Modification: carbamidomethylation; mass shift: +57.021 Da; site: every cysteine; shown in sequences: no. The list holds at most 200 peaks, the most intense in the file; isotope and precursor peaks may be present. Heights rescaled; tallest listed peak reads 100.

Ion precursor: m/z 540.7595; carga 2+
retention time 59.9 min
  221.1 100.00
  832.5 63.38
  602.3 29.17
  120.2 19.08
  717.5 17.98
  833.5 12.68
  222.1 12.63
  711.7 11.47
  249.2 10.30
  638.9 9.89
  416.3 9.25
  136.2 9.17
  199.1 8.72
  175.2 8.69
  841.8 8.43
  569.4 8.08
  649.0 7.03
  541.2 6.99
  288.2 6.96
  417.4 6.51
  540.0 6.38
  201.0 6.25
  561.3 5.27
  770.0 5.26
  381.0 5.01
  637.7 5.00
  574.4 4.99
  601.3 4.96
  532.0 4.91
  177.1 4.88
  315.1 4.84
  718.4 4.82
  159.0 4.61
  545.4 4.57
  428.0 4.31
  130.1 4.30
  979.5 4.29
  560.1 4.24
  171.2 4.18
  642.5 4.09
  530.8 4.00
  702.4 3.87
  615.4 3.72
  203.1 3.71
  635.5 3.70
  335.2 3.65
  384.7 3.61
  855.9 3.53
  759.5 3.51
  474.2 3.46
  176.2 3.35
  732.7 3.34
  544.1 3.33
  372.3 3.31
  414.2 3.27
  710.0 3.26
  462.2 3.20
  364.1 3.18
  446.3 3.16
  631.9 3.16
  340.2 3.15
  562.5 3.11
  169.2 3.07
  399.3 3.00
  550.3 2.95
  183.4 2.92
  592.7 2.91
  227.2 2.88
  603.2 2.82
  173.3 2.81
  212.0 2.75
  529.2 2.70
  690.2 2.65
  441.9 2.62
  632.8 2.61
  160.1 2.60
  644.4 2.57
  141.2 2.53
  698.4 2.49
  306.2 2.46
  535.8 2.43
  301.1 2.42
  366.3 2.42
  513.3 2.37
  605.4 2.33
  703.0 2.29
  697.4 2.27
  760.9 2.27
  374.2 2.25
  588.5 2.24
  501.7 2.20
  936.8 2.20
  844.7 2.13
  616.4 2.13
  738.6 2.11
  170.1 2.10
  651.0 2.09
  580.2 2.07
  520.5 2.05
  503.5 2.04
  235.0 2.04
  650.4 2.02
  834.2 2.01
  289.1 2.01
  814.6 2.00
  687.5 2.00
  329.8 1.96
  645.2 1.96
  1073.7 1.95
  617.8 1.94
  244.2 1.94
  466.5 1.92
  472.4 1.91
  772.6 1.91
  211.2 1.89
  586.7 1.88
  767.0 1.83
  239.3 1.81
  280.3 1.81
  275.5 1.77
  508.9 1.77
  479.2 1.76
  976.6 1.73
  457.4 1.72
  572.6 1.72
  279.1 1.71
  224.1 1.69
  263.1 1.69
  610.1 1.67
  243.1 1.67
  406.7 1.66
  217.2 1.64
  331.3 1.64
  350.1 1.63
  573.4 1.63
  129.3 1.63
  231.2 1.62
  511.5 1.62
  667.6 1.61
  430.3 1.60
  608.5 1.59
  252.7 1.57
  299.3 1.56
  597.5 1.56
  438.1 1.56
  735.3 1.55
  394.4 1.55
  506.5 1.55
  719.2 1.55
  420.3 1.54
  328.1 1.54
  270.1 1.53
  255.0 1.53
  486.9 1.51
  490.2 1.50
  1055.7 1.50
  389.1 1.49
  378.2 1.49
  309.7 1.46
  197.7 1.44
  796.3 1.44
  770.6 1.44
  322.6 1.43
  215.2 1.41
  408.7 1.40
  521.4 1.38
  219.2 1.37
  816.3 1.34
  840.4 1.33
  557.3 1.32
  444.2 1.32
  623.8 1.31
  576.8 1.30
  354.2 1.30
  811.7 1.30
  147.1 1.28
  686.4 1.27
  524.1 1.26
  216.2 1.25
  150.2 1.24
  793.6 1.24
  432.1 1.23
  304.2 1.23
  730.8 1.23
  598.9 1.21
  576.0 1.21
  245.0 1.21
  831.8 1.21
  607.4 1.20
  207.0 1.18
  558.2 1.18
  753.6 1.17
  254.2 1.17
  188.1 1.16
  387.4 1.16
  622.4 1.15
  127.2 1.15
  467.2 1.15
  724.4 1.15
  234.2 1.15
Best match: TFDDWQLR
Match probability: 0.99
PTMs: none
Formula: C49H69N13O15
Precursor error: +0.8 ppm
Explained intensity: 36%
Observed mass: 1079.504 Da
Residues whose order the peaks leave open: Q6-L7
Peaks accounted for: 175.2 is y1, 416.3 is y3, 602.3 is y4, 717.5 is y5, 832.5 is y6, 979.5 is y7, 249.2 is b2, 399.3 is y3-NH3, 221.1 is a2, 120.2 is immonium F, 603.2 is y4 isotope, 718.4 is y5 isotope, 833.5 is y6 isotope

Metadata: Species of origin: Methylorubrum extorquens PA1. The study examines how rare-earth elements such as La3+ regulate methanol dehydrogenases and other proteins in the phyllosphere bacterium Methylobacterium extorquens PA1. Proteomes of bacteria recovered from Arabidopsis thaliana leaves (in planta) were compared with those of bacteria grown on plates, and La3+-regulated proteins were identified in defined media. Sample details: strain: PA1; material: bacterial cells; setting: in planta (Arabidopsis thaliana phyllosphere). The peptides come from proteins digested with trypsin. The mass spectrometer used was Orbitrap Fusion, with HCD as the fragmentation method. MS2 resolution: low (0.5 m/z tolerance).